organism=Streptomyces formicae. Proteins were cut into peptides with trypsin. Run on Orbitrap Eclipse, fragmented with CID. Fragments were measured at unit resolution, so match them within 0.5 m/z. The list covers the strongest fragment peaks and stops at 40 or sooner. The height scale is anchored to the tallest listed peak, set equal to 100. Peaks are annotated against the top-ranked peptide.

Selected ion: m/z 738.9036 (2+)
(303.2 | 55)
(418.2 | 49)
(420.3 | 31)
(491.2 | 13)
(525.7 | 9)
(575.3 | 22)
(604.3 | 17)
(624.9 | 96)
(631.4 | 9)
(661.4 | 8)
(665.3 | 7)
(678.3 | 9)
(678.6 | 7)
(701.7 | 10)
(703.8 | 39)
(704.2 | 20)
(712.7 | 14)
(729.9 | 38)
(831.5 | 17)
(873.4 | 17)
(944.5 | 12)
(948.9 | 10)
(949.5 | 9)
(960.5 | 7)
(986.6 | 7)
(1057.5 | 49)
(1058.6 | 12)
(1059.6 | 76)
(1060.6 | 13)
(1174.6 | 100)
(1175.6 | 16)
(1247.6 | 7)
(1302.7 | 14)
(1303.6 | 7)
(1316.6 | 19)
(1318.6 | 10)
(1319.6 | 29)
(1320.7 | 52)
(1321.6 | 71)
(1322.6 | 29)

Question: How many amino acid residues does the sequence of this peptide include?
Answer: 12 residues long.

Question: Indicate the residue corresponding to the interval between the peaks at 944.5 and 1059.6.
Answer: The observed gap, 115.1, agrees with the residue mass of aspartate (D), 115.0.

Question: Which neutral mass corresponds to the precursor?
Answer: Multiplying (m/z − 1.00728) by 2 gives a neutral mass of 1475.793 Da.

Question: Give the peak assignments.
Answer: 303.2 = y3 +GAR; 418.2 = y4 +D; 873.4 = y9; 986.6 = y10 +L; 1057.5 = y11 +A; 420.3 = b1 +(tmtpro)-D; 491.2 = b2 +A; 604.3 = b3 +L; 661.4 = b4 +G; 831.5 = b6 +GL; 944.5 = b7 +L; 1059.6 = b8 +D; 1174.6 = b9 +D; 1302.7 = b11 +GA; 729.9 = p-H2O 2+; 1058.6 = y11 M+1; 1060.6 = b8 M+1; 1175.6 = b9 M+1; 1303.6 = b11 M+1

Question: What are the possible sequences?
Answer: (tmtpro)-DALGGLLDDGAR (prob. 99%)

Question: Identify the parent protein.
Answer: N-acetyltransferase domain-containing protein (KY5_7739, A0A291QMK5), residues 245 to 256.

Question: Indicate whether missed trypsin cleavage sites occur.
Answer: No.

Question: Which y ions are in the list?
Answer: y3, y4, y9, y10 and y11.

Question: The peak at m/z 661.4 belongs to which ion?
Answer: m/z 661.4 = b4; the first 4 residues (DALG), charge 1+.